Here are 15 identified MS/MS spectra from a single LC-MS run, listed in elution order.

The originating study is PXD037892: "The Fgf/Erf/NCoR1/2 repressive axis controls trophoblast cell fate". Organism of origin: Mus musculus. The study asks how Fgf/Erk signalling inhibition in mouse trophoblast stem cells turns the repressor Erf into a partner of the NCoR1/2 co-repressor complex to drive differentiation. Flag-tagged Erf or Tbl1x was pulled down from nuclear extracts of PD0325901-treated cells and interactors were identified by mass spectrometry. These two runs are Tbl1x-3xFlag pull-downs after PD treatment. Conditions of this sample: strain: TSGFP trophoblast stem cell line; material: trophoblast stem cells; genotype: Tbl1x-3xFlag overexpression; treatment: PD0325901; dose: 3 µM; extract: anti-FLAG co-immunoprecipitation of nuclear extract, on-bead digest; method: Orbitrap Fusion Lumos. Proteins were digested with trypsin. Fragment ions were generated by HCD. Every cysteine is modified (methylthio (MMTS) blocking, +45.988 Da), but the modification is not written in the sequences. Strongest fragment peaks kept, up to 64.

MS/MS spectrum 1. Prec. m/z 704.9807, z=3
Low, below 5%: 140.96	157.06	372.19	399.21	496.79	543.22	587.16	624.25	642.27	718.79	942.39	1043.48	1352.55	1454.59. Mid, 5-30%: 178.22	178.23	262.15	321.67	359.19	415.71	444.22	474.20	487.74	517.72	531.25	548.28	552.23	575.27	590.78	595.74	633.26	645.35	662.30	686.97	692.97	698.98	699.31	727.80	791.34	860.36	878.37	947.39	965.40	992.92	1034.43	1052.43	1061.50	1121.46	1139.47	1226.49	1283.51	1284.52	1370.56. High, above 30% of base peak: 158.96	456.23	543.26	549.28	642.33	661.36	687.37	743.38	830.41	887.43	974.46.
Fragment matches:
262.15  y2
399.21  y3
456.23  y4
543.26  y5
642.33  y6
321.67  y6++
743.38  y7
372.19  y7++
830.41  y8
415.71  y8++
887.43  y9
444.22  y9++
974.46  y10
487.74  y10++
1061.50  y11
531.25  y11++
942.39  y19++
992.92  y20++
359.19  b3
575.27  b5
662.30  b6
791.34  b7
878.37  b8
965.40  b9
1052.43  b10
1139.47  b11
1226.49  b12
1283.51  b13
1370.56  b14
1043.48  y11-H2O
860.36  b8-H2O
947.39  b9-H2O
474.20  b9-H2O++
1034.43  b10-H2O
517.72  b10-H2O++
1121.46  b11-H2O
633.26  b13-H2O++
1352.55  b14-H2O
698.98  prec-H2O+++
699.31  prec-NH3+++
1284.52  b13 iso1
Ranking:
  KTESESESSSSSGSTVSGHSR, 99%
Share of listed intensity explained: 72%; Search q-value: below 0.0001; From protein: Unconventional myosin-XVIIIa (Myo18a, A0A4Y5WWJ7); Neutral mass: 2111.920 Da; Stretches of unproven order: S4-E5, S20-R21

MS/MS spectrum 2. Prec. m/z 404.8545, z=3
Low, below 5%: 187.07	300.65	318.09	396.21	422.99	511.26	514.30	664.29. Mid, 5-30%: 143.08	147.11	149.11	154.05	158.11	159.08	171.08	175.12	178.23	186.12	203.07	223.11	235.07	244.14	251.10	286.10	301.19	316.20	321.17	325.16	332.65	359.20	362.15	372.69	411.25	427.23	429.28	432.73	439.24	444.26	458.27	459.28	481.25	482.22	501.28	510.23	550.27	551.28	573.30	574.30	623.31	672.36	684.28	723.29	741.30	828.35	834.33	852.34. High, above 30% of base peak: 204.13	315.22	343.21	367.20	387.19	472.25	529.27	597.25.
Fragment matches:
147.11  y1
204.13  y2
367.20  y3
482.22  y4
597.25  y5
684.28  y6
741.30  y7
244.14  b2
343.21  b3
472.25  b4
529.27  b5
186.12  y2-H2O
723.29  y7-H2O
362.15  y7-H2O++
852.34  y8-H2O
511.26  b5-H2O
828.35  b8-H2O
315.22  a3
444.26  a4
501.28  a5
159.08  internal EG-CO
187.07  internal EG
203.07  internal SD
318.09  internal SDD
Ranking:
  RSVEGSDDYGK, 99%
Share of listed intensity explained: 60%; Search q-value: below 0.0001; From protein: Cyclin-dependent kinase 12 (Cdk12, Q14AX6); Neutral mass: 1211.542 Da; Stretches of unproven order: R1-S2

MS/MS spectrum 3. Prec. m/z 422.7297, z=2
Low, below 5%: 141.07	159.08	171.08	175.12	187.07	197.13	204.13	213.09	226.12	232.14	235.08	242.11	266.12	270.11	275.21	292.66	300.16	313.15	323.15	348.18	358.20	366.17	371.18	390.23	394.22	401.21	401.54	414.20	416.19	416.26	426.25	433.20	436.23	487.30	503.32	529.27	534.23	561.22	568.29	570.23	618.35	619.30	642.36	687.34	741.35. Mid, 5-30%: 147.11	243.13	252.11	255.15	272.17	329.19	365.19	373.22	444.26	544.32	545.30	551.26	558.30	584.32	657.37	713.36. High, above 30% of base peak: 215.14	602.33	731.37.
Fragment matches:
175.12  y1
272.17  y2
373.22  y3
444.26  y4
545.30  y5
602.33  y6
731.37  y7
243.13  b2
300.16  b3
401.21  b4
255.15  y2-NH3
426.25  y4-H2O
584.32  y6-H2O
292.66  y6-H2O++
713.36  y7-H2O
215.14  a2
141.07  internal GT-H2O
159.08  internal GT
187.07  internal EG
Ranking:
  LEGTATPR, 99%
Share of listed intensity explained: 64%; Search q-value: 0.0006; From protein: Protein MCM10 homolog (Mcm10, Q0VBD2); Neutral mass: 843.445 Da; Stretches of unproven order: none

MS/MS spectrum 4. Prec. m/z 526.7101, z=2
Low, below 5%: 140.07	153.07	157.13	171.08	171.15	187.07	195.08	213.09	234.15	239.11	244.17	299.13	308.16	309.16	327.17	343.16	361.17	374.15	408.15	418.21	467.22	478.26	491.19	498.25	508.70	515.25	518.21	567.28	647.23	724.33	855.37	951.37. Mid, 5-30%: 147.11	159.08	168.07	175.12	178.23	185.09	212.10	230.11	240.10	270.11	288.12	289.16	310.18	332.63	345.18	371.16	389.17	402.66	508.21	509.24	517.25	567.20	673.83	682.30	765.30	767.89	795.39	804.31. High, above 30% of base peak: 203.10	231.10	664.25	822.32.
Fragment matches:
175.12  y1
289.16  y2
418.21  y3
567.20  y4
664.25  y5
332.63  y5++
765.30  y6
822.32  y7
951.37  y8
231.10  b2
288.12  b3
389.17  b4
647.23  y5-NH3
374.15  y6-H2O++
804.31  y7-H2O
402.66  y7-H2O++
213.09  b2-H2O
270.11  b3-H2O
371.16  b4-H2O
203.10  a2
361.17  a4
159.08  internal GT
187.07  internal EG
Ranking:
  TEGTPCENR, 99%
Share of listed intensity explained: 63%; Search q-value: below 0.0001; From protein: Protein Jumonji (Jarid2, Q62315); Neutral mass: 1051.406 Da; Stretches of unproven order: none

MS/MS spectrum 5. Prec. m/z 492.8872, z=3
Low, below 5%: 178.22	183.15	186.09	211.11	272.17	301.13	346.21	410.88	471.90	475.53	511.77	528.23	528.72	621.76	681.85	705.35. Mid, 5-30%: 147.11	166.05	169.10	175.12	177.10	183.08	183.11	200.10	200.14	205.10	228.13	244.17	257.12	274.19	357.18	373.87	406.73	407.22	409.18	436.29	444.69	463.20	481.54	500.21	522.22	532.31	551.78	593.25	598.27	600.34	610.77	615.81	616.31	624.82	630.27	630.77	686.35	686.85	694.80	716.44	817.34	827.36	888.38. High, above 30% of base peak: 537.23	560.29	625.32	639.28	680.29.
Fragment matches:
175.12  y1
272.17  y2
522.22  y4
593.25  y5
680.29  y6
817.34  y7
409.18  y7++
888.38  y8
444.69  y8++
537.23  y10++
610.77  y11++
639.28  y12++
200.10  b2
257.12  b3
500.21  y9-NH3++
528.23  y10-H2O++
528.72  y10-NH3++
630.27  y12-H2O++
630.77  y12-NH3++
694.80  y13-NH3++
183.08  b2-NH3
177.10  internal GF-CO
186.09  internal QG
205.10  internal GF
Ranking:
  AQGFGQAHSATCPR, 99%
Share of listed intensity explained: 46%; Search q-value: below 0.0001; From protein: Microrchidia 4 (Morc4, F6WD71); Neutral mass: 1475.640 Da; Stretches of unproven order: A1-Q2, G5-Q6, T11-C12

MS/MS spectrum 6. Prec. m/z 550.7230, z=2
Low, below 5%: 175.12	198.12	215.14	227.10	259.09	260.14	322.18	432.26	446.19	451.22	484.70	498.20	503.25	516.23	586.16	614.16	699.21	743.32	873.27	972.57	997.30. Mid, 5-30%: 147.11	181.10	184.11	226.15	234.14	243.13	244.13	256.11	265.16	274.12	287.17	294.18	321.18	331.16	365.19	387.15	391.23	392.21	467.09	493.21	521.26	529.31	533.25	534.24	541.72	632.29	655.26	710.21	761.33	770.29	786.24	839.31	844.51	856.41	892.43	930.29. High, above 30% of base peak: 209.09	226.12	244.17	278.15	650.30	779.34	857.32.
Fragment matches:
147.11  y1
244.17  y2
391.23  y3
655.26  y5
770.29  y6
857.32  y7
493.21  y8++
244.13  b2
331.16  b3
446.19  b4
710.21  b6
226.15  y2-H2O
839.31  y7-H2O
484.70  y8-NH3++
226.12  b2-H2O
227.10  b2-NH3
541.72  prec-H2O++
467.09  internal SDCD
Ranking:
  DKSDCDFPK, 99%
Share of listed intensity explained: 43%; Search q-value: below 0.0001; From protein: Ankyrin repeat domain-containing protein 11 (Ankrd11, E9Q4F7); Neutral mass: 1099.431 Da; Stretches of unproven order: C5-D6
Further peaks fit a co-eluting peptide: NGGSSCPECR (2+), giving y1 175.12, y5 699.21, y6 786.24, y7 873.27, y8 930.29

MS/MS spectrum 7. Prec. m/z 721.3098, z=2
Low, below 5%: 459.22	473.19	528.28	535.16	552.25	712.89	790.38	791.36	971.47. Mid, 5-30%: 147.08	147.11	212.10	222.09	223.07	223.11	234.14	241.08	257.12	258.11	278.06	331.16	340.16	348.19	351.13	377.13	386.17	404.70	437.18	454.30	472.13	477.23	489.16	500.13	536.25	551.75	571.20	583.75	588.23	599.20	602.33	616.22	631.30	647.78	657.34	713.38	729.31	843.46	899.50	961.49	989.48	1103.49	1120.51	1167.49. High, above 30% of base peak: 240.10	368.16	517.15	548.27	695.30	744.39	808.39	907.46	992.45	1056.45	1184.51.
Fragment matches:
147.11  y1
234.14  y2
348.19  y3
477.23  y4
548.27  y5
695.30  y6
808.39  y7
404.70  y7++
907.46  y8
1056.45  y9
1184.51  y10
258.11  b2
386.17  b3
535.16  b4
331.16  y3-NH3
459.22  y4-H2O
631.30  y6-CH4SO
744.39  y7-CH4SO
790.38  y7-H2O
791.36  y7-NH3
843.46  y8-CH4SO
992.45  y9-CH4SO
1120.51  y10-CH4SO
1167.49  y10-NH3
583.75  y10-H2O++
647.78  y11-H2O++
240.10  b2-H2O
241.08  b2-NH3
368.16  b3-H2O
517.15  b4-H2O
616.22  b5-H2O
729.31  b6-H2O
257.12  internal QQ
278.06  internal QC
377.13  internal QCV
Ranking:
  EQQCVIM(+15.99)AENSK, 99%
Share of listed intensity explained: 79%; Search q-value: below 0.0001; From protein: Plasminogen (Plg, P20918); Neutral mass: 1440.605 Da; Stretches of unproven order: E1-Q2

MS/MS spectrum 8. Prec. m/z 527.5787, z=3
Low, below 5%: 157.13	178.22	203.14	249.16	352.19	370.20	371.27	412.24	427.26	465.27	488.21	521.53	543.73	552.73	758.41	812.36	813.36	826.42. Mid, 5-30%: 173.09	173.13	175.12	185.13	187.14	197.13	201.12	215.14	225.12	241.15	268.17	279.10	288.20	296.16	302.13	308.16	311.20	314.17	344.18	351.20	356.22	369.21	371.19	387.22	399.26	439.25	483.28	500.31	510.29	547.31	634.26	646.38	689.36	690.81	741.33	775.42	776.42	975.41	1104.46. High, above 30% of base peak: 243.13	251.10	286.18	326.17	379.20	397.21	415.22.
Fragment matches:
175.12  y1
288.20  y2
689.36  y6
826.42  y7
975.41  y8
488.21  y8++
1104.46  y9
552.73  y9++
634.26  y10++
690.81  y11++
741.33  y12++
201.12  b2
543.73  y9-H2O++
173.13  a2
Ranking:
  VTLYECHSQGEIR, 90%
Share of listed intensity explained: 14%; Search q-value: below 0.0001; From protein: Polycomb protein EED (Eed, Q921E6); Neutral mass: 1579.714 Da; Stretches of unproven order: S8-E11

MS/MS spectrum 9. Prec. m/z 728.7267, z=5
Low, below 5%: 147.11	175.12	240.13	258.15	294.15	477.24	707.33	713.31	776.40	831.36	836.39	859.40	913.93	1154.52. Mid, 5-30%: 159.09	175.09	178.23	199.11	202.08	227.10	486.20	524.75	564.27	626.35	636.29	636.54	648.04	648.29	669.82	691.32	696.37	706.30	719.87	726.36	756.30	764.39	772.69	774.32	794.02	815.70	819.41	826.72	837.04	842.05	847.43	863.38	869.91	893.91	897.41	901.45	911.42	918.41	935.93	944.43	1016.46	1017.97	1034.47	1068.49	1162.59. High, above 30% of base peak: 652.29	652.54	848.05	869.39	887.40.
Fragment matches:
175.12  y1
477.24  y5
564.27  y6
764.39  y8
911.42  y9
524.75  y10++
794.02  y21+++
837.04  y22+++
869.39  y23+++
918.41  y24+++
258.15  b2
774.32  b6
887.40  b7
1034.47  b8
847.43  y9-CH4SO
240.13  b2-H2O
756.30  b6-H2O
1016.46  b8-H2O
859.40  a7
Ranking:
  EKEEEELFPESERPEM(+15.99)LSEQEHM(+15.99)SISGSSAR, 90%
Share of listed intensity explained: 36%; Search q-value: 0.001; From protein: Poly(U)-binding-splicing factor PUF60 (Puf60, Q3UEB3); Neutral mass: 3638.597 Da; Stretches of unproven order: E1-K2, S11-E21, S24-I25, G27-A30

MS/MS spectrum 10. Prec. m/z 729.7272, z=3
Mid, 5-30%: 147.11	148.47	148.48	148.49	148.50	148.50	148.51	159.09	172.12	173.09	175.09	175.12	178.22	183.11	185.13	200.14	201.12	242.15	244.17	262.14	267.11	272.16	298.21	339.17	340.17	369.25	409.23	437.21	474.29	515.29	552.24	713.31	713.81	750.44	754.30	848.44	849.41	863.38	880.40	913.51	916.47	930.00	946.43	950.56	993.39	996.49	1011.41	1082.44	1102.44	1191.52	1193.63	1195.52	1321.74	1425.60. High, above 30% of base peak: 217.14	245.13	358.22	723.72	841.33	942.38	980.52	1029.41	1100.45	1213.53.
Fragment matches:
147.11  y1
262.14  y2
474.29  y4
750.44  y6
950.56  y8
1193.63  y10
1321.74  y11
930.00  y16++
980.52  y17++
848.44  b8-H2O
849.41  b8-NH3
200.14  a2
723.72  prec-H2O+++
Ranking:
  QVTSAEHLKDQTVYIVLDK, 99%
Share of listed intensity explained: 17%; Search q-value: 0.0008; From protein: Origin recognition complex subunit 5 (Orc5, Q9WUV0); Neutral mass: 2186.160 Da; Stretches of unproven order: Q1-V2, S4-L8, D10-Q11, T12-V13, Y14-I15, V16-L17

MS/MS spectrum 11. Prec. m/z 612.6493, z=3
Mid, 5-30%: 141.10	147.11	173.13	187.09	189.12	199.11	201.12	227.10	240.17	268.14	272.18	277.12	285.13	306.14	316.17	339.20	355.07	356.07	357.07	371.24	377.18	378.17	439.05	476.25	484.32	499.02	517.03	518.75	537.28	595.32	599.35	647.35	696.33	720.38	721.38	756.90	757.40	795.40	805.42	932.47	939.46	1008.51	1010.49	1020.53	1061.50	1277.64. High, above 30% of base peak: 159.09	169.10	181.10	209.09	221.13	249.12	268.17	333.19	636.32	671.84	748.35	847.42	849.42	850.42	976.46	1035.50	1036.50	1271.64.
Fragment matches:
147.11  y1
333.19  y2
696.33  y5
795.40  y6
932.47  y7
1061.50  y8
1271.64  y10
636.32  y10++
671.84  y11++
721.38  y12++
756.90  y13++
805.42  y14++
537.28  y14+++
227.10  b2
316.17  y2-NH3
209.09  b2-H2O
306.14  b3-H2O
377.18  b4-H2O
476.25  b5-H2O
199.11  a2
268.17  internal PAV
339.20  internal PAVA
159.09  imm. W
757.40  y13++ iso1
Ranking:
  EPPAVAPIEHVFTDWK, 99%
Share of listed intensity explained: 37%; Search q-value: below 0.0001; From protein: U3 small nucleolar RNA-associated protein 14 homolog B (Utp14b, Q6EJB6); Neutral mass: 1834.926 Da; Stretches of unproven order: E1-P2, P7-I8, F12-D14

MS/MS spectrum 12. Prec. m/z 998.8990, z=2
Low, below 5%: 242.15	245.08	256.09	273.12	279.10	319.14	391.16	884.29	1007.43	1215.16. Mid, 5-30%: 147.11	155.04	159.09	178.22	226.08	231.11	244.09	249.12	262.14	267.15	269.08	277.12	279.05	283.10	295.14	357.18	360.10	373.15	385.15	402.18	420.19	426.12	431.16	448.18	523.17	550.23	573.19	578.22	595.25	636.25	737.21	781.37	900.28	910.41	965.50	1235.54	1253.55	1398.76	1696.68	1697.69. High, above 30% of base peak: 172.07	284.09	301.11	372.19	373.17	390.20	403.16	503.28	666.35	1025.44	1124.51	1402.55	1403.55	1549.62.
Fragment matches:
147.11  y1
262.14  y2
390.20  y3
503.28  y4
666.35  y5
781.37  y6
910.41  y7
1025.44  y8
1124.51  y9
1253.55  y10
1402.55  y11
1549.62  y12
1696.68  y13
172.07  b2
301.11  b3
448.18  b4
595.25  b5
372.19  y3-H2O
373.17  y3-NH3
1007.43  y8-H2O
1235.54  y10-H2O
155.04  b2-NH3
283.10  b3-H2O
284.09  b3-NH3
431.16  b4-NH3
578.22  b5-NH3
273.12  a3
420.19  a4
226.08  internal NE-H2O
242.15  internal IQ
244.09  internal NE
245.08  internal DE
249.12  internal EF-CO
267.15  internal FF-CO
277.12  internal EF
279.05  internal CE
279.10  internal DY
295.14  internal FF
357.18  internal IQD
360.10  internal DED
373.15  internal NEF-H2O
391.16  internal NEF
426.12  internal FCE
523.17  internal DEDY
573.19  internal EFFC
1403.55  y11 iso1
1697.69  y13 iso1
Ranking:
  GNEFFCEVDEDYIQDK, 99%
Share of listed intensity explained: 84%; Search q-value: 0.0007; Neutral mass: 1995.783 Da; Stretches of unproven order: G1-N2

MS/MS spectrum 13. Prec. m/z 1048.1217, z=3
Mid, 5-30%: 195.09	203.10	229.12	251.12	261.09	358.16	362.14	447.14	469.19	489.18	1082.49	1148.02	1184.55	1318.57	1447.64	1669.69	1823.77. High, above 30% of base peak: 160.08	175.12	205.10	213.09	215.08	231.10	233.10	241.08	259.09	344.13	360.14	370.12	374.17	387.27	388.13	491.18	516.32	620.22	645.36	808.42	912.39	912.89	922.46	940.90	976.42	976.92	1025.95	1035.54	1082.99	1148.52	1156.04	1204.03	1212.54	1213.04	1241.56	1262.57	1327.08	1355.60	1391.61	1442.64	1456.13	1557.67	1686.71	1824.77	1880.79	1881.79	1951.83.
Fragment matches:
175.12  y1
387.27  y3
516.32  y4
645.36  y5
808.42  y6
922.46  y7
1035.54  y8
1184.55  y9
1241.56  y10
1355.60  y11
1442.64  y12
1557.67  y13
1686.71  y14
1823.77  y15
912.39  y15++
1880.79  y16
940.90  y16++
1951.83  y17
976.42  y17++
1025.95  y18++
1082.49  y19++
1148.02  y20++
1212.54  y21++
233.10  b2
362.14  b3
491.18  b4
620.22  b5
1262.57  b11
1669.69  y14-NH3
215.08  b2-H2O
344.13  b3-H2O
205.10  a2
195.09  internal GH
203.10  internal TE-CO
213.09  internal TE-H2O
229.12  internal EV
231.10  internal TE
241.08  internal EE-H2O
259.09  internal EE
261.09  internal EM
358.16  internal EEV
360.14  internal TEE
370.12  internal EEE-H2O
374.17  internal EML
388.13  internal EEE
912.89  y15++ iso1
976.92  y17++ iso1
1082.99  y19++ iso1
1148.52  y20++ iso1
1213.04  y21++ iso1
1824.77  y15 iso1
1881.79  y16 iso1
Ranking:
  MTEEEVEMLVAGHEDSNGCINYEELVR, 99%
Share of listed intensity explained: 86%; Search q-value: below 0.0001; Neutral mass: 3141.343 Da; Stretches of unproven order: M1-T2, L25-V26

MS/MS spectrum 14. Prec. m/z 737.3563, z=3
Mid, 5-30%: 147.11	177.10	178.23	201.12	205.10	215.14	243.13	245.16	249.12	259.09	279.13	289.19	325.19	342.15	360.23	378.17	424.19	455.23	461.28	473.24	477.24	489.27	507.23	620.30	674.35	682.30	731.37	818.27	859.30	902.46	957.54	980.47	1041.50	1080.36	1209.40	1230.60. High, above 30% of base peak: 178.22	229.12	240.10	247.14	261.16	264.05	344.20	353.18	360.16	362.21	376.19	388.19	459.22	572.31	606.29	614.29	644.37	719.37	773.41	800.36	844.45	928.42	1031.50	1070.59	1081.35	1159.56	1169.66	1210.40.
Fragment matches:
147.11  y1
289.19  y3
360.23  y4
644.37  y7
773.41  y8
902.46  y9
1031.50  y10
1159.56  y11
1230.60  y12
240.10  b2
353.18  b3
682.30  b6
980.47  b9
201.12  y2-NH3
1041.50  y20-NH3++
325.19  a3
Ranking:
  (-17.03)-QQLEEALNAAQEEEGNLAAAK, 99%
Share of listed intensity explained: 23%; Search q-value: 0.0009; From protein: Cingulin (Cgn, P59242); Neutral mass: 2209.047 Da; Stretches of unproven order: Q1-Q2, E4-A6, L7-A9, G15-L17

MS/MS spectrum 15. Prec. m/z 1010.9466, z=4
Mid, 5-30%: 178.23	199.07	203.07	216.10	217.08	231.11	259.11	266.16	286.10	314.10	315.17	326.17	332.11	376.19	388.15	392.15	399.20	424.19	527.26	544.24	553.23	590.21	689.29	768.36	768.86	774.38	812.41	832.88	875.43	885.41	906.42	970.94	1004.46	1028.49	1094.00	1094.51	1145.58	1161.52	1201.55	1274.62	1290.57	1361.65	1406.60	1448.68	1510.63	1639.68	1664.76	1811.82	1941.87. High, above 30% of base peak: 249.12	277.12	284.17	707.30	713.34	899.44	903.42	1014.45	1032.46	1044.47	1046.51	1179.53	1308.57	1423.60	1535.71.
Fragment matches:
284.17  y2
399.20  y3
527.26  y4
713.34  y5
812.41  y6
899.44  y7
1046.51  y8
1145.58  y9
1274.62  y10
1361.65  y11
1448.68  y12
1535.71  y13
768.36  y13++
1664.76  y14
832.88  y14++
1811.82  y15
906.42  y15++
970.94  y16++
1044.47  y17++
1094.00  y18++
1201.55  y20++
544.24  b4
707.30  b5
903.42  b7
1032.46  b8
1179.53  b9
1308.57  b10
1423.60  b11
1510.63  b12
1639.68  b13
266.16  y2-H2O
1028.49  y8-H2O
689.29  b5-H2O
885.41  b7-H2O
1014.45  b8-H2O
1161.52  b9-H2O
1290.57  b10-H2O
875.43  a7
1004.46  a8
199.07  internal SE-H2O
203.07  internal DS
216.10  internal SQ
217.08  internal SE
249.12  internal EF-CO
259.11  internal EF-H2O
277.12  internal EF
314.10  internal EDS-H2O
315.17  internal SQV
326.17  internal PVE
332.11  internal EDS
376.19  internal VEF
392.15  internal FED
424.19  internal FEF
553.23  internal FEFE
768.86  y13++ iso1
1094.51  y18++ iso1
Ranking:
  EEERYPVEFEDSESQVFEFESSSEVFSVWQDHK, 99%
Share of listed intensity explained: 94%; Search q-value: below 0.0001; From protein: Probable helicase senataxin (Setx, A2AKX3); Neutral mass: 4039.757 Da; Stretches of unproven order: E1-R4, P6-V7, S14-Q15, H32-K33